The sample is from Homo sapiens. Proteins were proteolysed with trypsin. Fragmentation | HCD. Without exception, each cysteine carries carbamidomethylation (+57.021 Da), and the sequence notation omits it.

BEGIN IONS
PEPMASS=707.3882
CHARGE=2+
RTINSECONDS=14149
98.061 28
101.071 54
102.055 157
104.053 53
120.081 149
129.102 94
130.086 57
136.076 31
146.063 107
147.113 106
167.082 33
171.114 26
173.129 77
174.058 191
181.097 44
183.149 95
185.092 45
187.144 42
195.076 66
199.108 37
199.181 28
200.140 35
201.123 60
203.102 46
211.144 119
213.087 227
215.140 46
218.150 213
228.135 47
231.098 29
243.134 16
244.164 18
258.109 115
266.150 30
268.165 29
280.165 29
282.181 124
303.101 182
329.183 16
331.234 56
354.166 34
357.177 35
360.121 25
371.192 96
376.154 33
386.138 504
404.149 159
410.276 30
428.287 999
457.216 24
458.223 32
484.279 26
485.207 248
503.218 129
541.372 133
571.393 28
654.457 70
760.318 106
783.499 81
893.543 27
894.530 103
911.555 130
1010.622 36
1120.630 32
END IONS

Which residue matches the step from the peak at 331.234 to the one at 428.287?
Gap of 97.053 observed, consistent with residue mass 97.053 for proline (P).

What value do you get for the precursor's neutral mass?
1412.762 Da, obtained as 2 × (m/z − 1.00728).

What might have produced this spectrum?
[Acetyl]-METVQELIPLAK
P(correct): 99%

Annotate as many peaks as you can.
* 147.113 = y1
* 218.150 = y2
* 331.234 = y3
* 428.287 = y4
* 541.372 = y5
* 654.457 = y6
* 783.499 = y7
* 911.555 = y8
* 1010.622 = y9
* 174.058 = b1
* 303.101 = b2
* 404.149 = b3
* 503.218 = b4
* 760.318 = b6
* 129.102 = y1-H2O
* 130.086 = y1-NH3
* 200.140 = y2-H2O
* 201.123 = y2-NH3
* 410.276 = y4-H2O
* 893.543 = y8-H2O
* 894.530 = y8-NH3
* 386.138 = b3-H2O
* 485.207 = b4-H2O
* 146.063 = a1
* 376.154 = a3
* 183.149 = int IP-CO
* 203.102 = int ET-CO
* 211.144 = int IP
* 213.087 = int ET-H2O
* 215.140 = int EL-CO
* 228.135 = int VQ
* 231.098 = int ET
* 243.134 = int EL
* 258.109 = int QE
* 282.181 = int PLA
* 329.183 = int TVQ
* 357.177 = int VQE
* 371.192 = int QEL
* 458.223 = int ETVQ
* 484.279 = int QELI
* 101.071 = immonium Q
* 102.055 = immonium E
* 104.053 = immonium M

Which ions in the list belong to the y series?
y1, y2, y3, y4, y5, y6, y7, y8 and y9.

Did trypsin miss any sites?
None present.